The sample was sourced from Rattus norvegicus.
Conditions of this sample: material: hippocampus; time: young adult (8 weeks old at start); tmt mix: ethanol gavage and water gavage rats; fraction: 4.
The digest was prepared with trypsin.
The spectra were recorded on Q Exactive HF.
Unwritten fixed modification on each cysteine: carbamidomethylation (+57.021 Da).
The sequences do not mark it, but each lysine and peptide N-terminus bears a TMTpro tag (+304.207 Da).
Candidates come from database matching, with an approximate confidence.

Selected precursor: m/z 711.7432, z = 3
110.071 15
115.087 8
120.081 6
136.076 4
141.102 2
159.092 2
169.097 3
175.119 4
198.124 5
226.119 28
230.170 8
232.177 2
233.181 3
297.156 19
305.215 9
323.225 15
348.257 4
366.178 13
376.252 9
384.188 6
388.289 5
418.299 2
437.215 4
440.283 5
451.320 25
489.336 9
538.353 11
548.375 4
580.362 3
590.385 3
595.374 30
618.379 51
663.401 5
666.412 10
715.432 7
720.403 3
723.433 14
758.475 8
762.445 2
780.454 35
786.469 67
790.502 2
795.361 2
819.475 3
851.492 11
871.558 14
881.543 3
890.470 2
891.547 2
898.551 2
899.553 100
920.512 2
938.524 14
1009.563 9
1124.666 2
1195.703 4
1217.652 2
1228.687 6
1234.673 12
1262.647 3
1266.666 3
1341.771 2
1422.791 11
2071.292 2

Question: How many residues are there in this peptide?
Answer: 17 residues in total.

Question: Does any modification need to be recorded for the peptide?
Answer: No reportable modification.

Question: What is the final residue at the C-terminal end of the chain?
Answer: Lysine [K].

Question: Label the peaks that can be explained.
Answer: 141.102 int(PA-CO) | 169.097 int(PA) | 198.124 int(PQ-CO) | 226.119 int(PQ) | 297.156 int(PQA) | 305.215 intact tag | 348.257 a1 | 376.252 b1 | 384.188 int(PQAS) | 451.320 y1 | 489.336 b2 | 538.353 y2 | 590.385 a3 | 595.374 y3 | 618.379 b3 | 666.412 y4 | 715.432 b4 | 723.433 y5 | 758.475 a5 | 762.445 y6-H2O | 780.454 y6 | 786.469 b5 | 851.492 y7 | 871.558 a6 | 881.543 b6-H2O | 899.553 b6 | 920.512 y8-H2O | 938.524 y8 | 1009.563 y9 | 1124.666 b8 | 1195.703 b9 | 1217.652 y11-NH3 | 1234.673 y11

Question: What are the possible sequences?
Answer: ALEPALPQASAGGAGSK
Match confidence: 0.99
Probably mixed in: SSVLVTHAELMPDK [z=3] - 663.401 y3 | 790.502 b5 | 891.547 b6 | 1228.687 b9 | 1341.771 b10